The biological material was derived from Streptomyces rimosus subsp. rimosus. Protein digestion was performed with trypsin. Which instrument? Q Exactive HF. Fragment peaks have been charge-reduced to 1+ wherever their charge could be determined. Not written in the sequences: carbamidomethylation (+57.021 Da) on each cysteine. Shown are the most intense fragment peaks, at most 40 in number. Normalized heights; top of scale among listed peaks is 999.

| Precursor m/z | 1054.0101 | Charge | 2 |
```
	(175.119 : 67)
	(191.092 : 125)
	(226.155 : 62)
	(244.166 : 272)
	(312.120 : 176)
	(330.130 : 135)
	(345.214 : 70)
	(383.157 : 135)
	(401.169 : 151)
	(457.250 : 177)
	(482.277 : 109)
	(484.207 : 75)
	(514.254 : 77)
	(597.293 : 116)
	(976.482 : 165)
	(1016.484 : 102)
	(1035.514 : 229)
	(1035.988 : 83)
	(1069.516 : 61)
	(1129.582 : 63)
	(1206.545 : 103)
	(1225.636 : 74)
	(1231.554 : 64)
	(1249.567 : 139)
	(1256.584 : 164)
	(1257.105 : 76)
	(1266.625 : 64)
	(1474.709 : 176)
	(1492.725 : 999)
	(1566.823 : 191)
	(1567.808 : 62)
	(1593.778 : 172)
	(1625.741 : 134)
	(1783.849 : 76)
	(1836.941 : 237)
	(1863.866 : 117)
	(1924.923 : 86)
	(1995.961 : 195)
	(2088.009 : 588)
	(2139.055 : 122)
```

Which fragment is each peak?
* 226.155 = y(2)-H2O
* 244.166 = y(2)
* 312.120 = b(3)-H2O
* 330.130 = b(3)
* 345.214 = y(3)
* 383.157 = b(4)-H2O
* 401.169 = b(4)
* 482.277 = y(4)
* 514.254 = b(5)
* 597.293 = y(5)
* 1016.484 = y(9)
* 1129.582 = y(10)
* 1266.625 = y(11)
* 1474.709 = y(13)-H2O
* 1492.725 = y(13)
* 1593.778 = y(14)
* 1625.741 = b(15)
* 1863.866 = b(17)

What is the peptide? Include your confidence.
EEAALTPEHLNTFGDHTPK
Assignment confidence: 99%

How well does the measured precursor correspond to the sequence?
m/z (calc) = 1054.0082; error = +1.8 ppm.